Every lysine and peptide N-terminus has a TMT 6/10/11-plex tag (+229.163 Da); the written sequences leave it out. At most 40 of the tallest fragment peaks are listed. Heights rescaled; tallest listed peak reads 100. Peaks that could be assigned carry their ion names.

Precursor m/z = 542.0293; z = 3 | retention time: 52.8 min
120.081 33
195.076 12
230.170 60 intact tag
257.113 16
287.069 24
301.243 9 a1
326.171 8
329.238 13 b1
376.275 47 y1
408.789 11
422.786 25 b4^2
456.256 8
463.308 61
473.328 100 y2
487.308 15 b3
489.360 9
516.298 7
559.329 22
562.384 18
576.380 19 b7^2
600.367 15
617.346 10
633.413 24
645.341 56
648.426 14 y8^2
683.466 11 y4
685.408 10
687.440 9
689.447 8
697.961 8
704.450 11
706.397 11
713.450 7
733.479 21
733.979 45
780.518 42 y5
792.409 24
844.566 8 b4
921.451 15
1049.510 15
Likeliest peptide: VTGKPPLPK
ID confidence: near certain, 99%
Also possible: none close
Modified residues: only the fixed ones | Chemical formula: C68[13C]12H137N14[15N]3O17 | Theoretical neutral mass: 1623.0692 Da | Mass error: -1.9 ppm | Explained intensity: 41% | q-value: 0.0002

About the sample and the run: Sampled organism(s): Drosophila melanogaster. Protein cleavage by trypsin. Data were collected with HCD fragmentation on Orbitrap Fusion.